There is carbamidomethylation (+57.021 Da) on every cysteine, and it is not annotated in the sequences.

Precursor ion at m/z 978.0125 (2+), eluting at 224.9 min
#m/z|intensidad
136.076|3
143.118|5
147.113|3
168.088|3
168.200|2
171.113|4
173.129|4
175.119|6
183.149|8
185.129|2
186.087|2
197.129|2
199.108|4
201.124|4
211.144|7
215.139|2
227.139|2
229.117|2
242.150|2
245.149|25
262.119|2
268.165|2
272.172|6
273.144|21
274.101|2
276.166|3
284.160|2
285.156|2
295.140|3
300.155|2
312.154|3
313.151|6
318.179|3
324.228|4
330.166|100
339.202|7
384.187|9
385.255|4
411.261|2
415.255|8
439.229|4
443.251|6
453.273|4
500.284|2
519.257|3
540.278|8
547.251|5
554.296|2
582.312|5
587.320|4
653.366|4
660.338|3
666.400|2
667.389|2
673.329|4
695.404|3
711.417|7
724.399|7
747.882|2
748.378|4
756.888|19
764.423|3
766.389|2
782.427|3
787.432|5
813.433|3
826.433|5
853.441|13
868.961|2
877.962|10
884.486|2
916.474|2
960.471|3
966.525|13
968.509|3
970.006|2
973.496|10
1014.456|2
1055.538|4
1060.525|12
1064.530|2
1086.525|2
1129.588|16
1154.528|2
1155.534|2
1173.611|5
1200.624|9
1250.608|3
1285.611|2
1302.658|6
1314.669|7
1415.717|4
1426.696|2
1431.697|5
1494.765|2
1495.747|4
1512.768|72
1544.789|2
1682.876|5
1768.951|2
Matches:
1. SIPLLEELSGESLSDLPR 90%
Molecular formula: C85H143N21O31
Theoretical neutral mass: 1954.0259 Da
Precursor mass error: -7.9 ppm
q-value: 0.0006
Precursor neutral mass: 1954.010 Da
Identified fragments:
  175.119 y1
  272.172 y2
  385.255 y3
  500.284 y4
  587.320 y5
  787.432 y7
  916.474 y8
  973.496 y9
  1060.525 y10
  1173.611 y11
  1302.658 y12
  1431.697 y13
  1544.789 y14
  877.962 y16++
  201.124 b2
  411.261 b4
  782.427 b7
  868.961 y16-H2O++
  764.423 b7-H2O
  173.129 a2

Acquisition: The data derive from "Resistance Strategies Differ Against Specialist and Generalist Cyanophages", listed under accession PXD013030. The protease used was trypsin. How were the spectra acquired? On Q Exactive, using HCD.